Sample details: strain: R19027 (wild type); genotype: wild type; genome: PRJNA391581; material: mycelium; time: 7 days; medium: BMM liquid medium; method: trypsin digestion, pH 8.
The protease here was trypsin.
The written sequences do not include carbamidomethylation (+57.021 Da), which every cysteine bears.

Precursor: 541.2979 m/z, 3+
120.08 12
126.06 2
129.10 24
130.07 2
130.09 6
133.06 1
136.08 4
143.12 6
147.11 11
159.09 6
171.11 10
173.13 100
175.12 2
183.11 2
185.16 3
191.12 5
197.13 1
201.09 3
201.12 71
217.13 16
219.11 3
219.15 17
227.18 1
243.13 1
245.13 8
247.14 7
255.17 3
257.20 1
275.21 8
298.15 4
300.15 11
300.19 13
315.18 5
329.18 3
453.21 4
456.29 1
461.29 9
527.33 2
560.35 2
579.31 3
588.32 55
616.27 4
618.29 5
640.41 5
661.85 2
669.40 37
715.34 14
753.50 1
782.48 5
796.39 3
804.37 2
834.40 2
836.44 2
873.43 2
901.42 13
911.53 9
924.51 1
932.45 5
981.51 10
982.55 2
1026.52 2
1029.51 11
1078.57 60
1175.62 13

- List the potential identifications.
  SLVFPPGSNYVWKK
Certainty: very strong

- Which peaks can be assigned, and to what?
  - a2, 173.13
- b2, 201.12
- y9, 1078.57
- y10^2+, 588.32
- y1-H2O, 129.10
- int(VF-CO), 219.15
- int(FP-CO), 217.13
- b3, 300.19
- y10, 1175.62
- y1, 147.11
- y8, 981.51
- y3, 461.29
- int(FP), 245.13
- y2, 275.21
- int(VF), 247.14
- y1-NH3, 130.09
- imm(W), 159.09
- int(PGSNYV), 618.29
- int(WK), 315.18
- int(PPGSNY), 616.27
- imm(Y), 136.08
- y10-H2O^2+, 579.31
- y4, 560.35
- y11^2+, 661.85
- b2-H2O, 183.11
- y2-H2O, 257.20
Another precursor seems to contribute: VAELPLNLGR (2+, m/z 541.32): b2 171.11, y1 175.12, b3 300.15, y6 669.40, y7 782.48, y8 911.53